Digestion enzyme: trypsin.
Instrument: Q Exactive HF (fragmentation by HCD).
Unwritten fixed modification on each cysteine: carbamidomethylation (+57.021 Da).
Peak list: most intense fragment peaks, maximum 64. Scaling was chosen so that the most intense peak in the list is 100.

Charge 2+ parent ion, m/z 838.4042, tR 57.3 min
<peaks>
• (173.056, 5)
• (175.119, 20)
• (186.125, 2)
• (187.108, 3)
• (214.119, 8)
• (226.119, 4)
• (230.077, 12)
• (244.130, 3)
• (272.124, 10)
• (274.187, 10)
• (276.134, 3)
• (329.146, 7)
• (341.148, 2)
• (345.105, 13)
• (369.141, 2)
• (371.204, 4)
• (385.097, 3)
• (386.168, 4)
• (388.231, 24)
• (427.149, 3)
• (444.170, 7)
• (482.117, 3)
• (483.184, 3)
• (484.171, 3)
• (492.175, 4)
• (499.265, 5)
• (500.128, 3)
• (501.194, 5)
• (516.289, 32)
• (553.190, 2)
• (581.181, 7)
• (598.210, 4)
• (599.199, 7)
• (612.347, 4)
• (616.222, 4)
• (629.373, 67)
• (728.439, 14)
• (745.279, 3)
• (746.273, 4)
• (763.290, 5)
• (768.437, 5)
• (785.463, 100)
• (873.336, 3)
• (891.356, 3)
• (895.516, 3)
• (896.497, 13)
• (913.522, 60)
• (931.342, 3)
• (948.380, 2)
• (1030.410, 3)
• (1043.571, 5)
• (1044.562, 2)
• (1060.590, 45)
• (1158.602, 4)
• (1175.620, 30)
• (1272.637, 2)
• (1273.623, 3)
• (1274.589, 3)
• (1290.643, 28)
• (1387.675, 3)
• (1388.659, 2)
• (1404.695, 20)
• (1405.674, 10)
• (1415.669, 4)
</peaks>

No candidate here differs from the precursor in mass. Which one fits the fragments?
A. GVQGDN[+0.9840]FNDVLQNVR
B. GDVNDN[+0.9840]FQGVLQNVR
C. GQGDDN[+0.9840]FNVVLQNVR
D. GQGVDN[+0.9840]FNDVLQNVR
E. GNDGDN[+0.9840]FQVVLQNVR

B, that is, GDVNDN[+0.9840]FQGVLQNVR. b and y ions matched to peaks: 7 for A, 19 for B, 7 for C, 7 for D and 7 for E.

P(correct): 99%
Annotation:
| m/z | ion |
|---|---|
| 173.056 | b2 |
| 175.119 | y1 |
| 186.125 | internal VN-CO |
| 214.119 | internal VN |
| 230.077 | internal ND |
| 244.130 | a3 |
| 272.124 | b3 |
| 274.187 | y2 |
| 276.134 | internal FQ |
| 329.146 | internal DVN |
| 345.105 | internal NDN[+0.9840] |
| 369.141 | b4-NH3 |
| 371.204 | y3-NH3 |
| 386.168 | b4 |
| 388.231 | y3 |
| 444.170 | internal DVND |
| 483.184 | b5-H2O |
| 484.171 | b5-NH3 |
| 492.175 | internal NDN[+0.9840]F |
| 499.265 | y4-NH3 |
| 501.194 | b5 |
| 516.289 | y4 |
| 598.210 | b6-H2O |
| 599.199 | b6-NH3 |
| 612.347 | y5-NH3 |
| 616.222 | b6 |
| 629.373 | y5 |
| 728.439 | y6 |
| 745.279 | b7-H2O |
| 763.290 | b7 |
| 768.437 | y7-NH3 |
| 785.463 | y7 |
| 873.336 | b8-H2O |
| 891.356 | b8 |
| 896.497 | y8-NH3 |
| 913.522 | y8 |
| 931.342 | b9-NH3 |
| 1030.410 | b10-NH3 |
| 1043.571 | y9-NH3 |
| 1060.590 | y9 |
| 1175.620 | y10 |
| 1272.637 | y11-H2O |
| 1273.623 | y11-NH3 |
| 1290.643 | y11 |
| 1404.695 | y12 |